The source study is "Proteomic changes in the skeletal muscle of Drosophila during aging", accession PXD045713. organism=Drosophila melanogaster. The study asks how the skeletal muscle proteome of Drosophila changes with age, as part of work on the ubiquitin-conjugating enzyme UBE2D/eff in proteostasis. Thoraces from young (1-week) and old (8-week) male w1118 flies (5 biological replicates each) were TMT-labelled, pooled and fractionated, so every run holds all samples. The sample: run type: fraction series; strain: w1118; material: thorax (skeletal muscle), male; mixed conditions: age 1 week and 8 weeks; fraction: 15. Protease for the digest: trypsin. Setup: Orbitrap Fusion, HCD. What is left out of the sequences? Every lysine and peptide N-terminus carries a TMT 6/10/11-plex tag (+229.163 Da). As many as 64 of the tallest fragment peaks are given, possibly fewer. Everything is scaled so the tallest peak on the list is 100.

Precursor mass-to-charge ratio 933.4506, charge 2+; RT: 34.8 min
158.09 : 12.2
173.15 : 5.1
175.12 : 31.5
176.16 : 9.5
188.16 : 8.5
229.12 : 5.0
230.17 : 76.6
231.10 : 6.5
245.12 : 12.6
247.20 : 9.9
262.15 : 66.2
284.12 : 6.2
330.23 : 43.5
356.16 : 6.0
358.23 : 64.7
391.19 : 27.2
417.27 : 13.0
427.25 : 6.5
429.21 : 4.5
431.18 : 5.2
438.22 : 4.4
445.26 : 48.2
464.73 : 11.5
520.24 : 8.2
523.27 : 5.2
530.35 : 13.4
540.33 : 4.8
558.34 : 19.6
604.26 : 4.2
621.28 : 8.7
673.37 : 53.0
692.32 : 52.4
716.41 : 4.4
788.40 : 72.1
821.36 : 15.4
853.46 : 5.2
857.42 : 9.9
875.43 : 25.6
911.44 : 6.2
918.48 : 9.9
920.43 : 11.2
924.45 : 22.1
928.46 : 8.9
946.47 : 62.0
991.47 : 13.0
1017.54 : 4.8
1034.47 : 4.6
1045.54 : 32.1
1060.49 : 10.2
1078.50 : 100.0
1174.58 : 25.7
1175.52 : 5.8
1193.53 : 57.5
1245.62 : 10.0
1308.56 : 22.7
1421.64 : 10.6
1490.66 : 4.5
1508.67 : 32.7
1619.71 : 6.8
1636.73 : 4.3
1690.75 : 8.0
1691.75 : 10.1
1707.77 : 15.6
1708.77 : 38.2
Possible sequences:
1. QSIDDSAVEATEESR, 99%
Modified residues: only the fixed ones; Error: +0.7 ppm; Explained intensity: 87%; Bonds covered: 14 of 14; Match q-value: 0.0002; Protein's organism: Drosophila melanogaster; Neutral mass: 1864.887 Da
Identified fragments: 175.12 is y1 +R | 262.15 is y2 +S | 391.19 is y3 +E | 520.24 is y4 +E | 621.28 is y5 +T | 692.32 is y6 +A | 821.36 is y7 +E | 920.43 is y8 +V | 991.47 is y9 +A | 1078.50 is y10 +S | 1193.53 is y11 +D | 1308.56 is y12 +D | 1421.64 is y13 +I | 1508.67 is y14 +S | 358.23 is b1 +Q | 445.26 is b2 +S | 558.34 is b3 +I | 673.37 is b4 +D | 788.40 is b5 +D | 875.43 is b6 +S | 946.47 is b7 +A | 1045.54 is b8 +V | 1174.58 is b9 +E | 1245.62 is b10 +A | 158.09 is y1-17 | 245.12 is y2-17 | 604.26 is y5-17 | 1060.49 is y10-18 | 1175.52 is y11-18 | 1490.66 is y14-18 | 427.25 is b2-18 | 540.33 is b3-18 | 857.42 is b6-18 | 928.46 is b7-18 | 330.23 is a1 | 417.27 is a2 | 530.35 is a3 | 918.48 is a7 | 1017.54 is a8 | 924.45 is prec-18^2 | 229.12 is internal-ID | 231.10 is internal-TE | 431.18 is internal-SIDD | 230.17 is whole tag